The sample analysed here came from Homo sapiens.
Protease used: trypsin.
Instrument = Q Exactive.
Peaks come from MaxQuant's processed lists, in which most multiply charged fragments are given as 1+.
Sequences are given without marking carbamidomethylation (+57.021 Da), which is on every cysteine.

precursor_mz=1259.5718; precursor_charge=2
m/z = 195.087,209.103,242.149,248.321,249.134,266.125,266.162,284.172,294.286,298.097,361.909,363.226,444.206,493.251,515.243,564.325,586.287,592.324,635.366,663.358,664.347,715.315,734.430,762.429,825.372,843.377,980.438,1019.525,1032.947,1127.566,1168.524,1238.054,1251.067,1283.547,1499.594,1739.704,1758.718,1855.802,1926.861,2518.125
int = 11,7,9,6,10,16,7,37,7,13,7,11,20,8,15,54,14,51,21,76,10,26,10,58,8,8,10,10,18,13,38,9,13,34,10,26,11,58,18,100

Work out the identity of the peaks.
y2+ 284.172
y3+ 444.206
y4+ 515.243
y5+ 586.287
y6+ 715.315
y7+ 843.377
y8+ 980.438
y10+ 1168.524
y11+ 1283.547
y13+ 1499.594
y16+ 1855.802
y17+ 1926.861
b6+ 592.324
b7+ 663.358
b8+ 762.429
b10+ 1019.525
y2-H2O+ 266.162
y7-H2O+ 825.372
y15-NH3+ 1739.704
a6+ 564.325
a7+ 635.366
a8+ 734.430
precursor-NH3++ 1251.067
internal-GH 195.087
internal-HA 209.103
internal-LQ 242.149
internal-HQ 266.125
internal-CH 298.097

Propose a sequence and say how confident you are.
GVLQGHAVQETDDTSHQEAACHK - 0.99

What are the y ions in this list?
y2, y3, y4, y5, y6, y7, y8, y10, y11, y13, y16 and y17.

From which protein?
Alpha-1-antiproteinase (SERPINA1, P34955, Bos taurus), residues 25 to 47.

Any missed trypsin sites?
No site was missed.